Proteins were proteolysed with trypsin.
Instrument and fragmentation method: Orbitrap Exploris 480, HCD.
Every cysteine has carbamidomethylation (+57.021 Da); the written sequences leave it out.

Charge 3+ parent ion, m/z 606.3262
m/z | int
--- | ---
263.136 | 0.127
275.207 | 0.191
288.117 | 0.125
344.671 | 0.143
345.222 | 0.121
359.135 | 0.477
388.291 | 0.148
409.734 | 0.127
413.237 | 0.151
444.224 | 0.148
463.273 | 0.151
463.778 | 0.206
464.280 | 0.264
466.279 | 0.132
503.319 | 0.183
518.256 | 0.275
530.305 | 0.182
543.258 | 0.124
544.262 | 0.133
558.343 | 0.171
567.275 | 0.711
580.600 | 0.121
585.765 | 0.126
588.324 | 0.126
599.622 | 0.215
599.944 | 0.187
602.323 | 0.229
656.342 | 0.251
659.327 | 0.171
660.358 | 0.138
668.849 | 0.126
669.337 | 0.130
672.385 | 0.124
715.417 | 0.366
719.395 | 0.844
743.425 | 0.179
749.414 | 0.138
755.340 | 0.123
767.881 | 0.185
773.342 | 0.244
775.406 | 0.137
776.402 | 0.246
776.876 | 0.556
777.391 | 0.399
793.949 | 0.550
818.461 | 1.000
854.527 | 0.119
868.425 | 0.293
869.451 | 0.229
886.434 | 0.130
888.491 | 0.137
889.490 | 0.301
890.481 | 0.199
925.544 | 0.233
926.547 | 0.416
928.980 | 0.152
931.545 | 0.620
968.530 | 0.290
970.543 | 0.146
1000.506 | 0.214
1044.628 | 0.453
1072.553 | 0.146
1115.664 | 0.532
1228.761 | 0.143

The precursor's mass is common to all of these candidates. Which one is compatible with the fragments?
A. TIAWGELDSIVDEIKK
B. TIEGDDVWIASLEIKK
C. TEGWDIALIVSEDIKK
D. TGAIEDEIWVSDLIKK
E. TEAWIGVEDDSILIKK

Answer: C

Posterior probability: 99%
Peak identities:
y2	275.207
b3	288.117
internal GWD	359.135
y3	388.291
y7++	409.734
internal DIAL	413.237
y8++	466.279
y4	503.319
y10++	558.343
y12++	672.385
y6	719.395
b7-H2O	755.340
b7	773.342
y14++	793.949
y7	818.461
b8-H2O	868.425
b8	886.434
y8	931.545
y9	1044.628
y10	1115.664
y11	1228.761
Looks chimeric with: ISSMKDLLPILEQVAR/3 at m/z 605.01, with y3 345.222, y5 602.323, b7 775.406, b8 888.491, y8 925.544